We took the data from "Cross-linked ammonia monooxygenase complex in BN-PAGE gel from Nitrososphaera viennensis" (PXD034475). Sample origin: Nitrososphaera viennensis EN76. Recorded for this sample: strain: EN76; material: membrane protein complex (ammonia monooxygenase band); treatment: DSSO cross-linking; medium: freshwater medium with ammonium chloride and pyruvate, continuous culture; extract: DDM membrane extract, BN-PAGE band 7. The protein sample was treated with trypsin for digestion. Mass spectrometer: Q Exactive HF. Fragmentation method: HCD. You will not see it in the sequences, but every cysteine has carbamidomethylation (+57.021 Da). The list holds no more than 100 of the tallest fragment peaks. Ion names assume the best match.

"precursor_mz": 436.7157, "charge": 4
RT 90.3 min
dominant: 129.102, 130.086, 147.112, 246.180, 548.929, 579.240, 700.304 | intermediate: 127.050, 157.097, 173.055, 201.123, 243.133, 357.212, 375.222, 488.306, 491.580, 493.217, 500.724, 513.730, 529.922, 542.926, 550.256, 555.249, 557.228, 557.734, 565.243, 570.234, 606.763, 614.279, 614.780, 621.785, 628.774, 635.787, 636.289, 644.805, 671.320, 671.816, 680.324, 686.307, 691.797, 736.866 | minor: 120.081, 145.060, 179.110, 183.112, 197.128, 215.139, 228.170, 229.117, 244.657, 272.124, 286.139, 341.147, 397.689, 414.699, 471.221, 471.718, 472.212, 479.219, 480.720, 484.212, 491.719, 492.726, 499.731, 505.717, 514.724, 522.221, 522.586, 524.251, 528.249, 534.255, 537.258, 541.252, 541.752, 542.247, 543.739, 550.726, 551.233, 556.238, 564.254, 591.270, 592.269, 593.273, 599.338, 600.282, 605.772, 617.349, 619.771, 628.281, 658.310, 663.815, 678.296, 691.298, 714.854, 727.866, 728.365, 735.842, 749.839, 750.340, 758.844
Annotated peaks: 147.11 [y1 +K]; 246.18 [y2 +V]; 375.22 [y3 +E]; 488.31 [y4 +I]; 244.66 [y4²⁺]; 480.72 [y8²⁺]; 537.26 [y9²⁺ +I]; 644.81 [y11²⁺ +NT]; 680.32 [y12²⁺ +A]; 736.87 [y13²⁺ +L]; 157.10 [b2 +VG]; 272.12 [b3 +D]; 130.09 [y1-NH3]; 228.17 [y2-H2O]; 357.21 [y3-H2O]; 179.11 [y3-H2O²⁺]; 471.72 [y8-H2O²⁺]; 636.29 [y11-NH3²⁺]; 671.32 [y12-H2O²⁺]; 671.82 [y12-NH3²⁺]; 727.87 [y13-H2O²⁺]; 129.10 [a2]; 286.14 [int. GDL]; 120.08 [Imm-F]; 728.37 [y13-H2O²⁺ iso1]
Candidate: VGDLANTIFGTEIEVK with a calcium ion in place of two protons (+37.947 Da) (unlocalised)
Reliability: probable
Organism: Nitrososphaera viennensis
Measured neutral mass: 1742.834 Da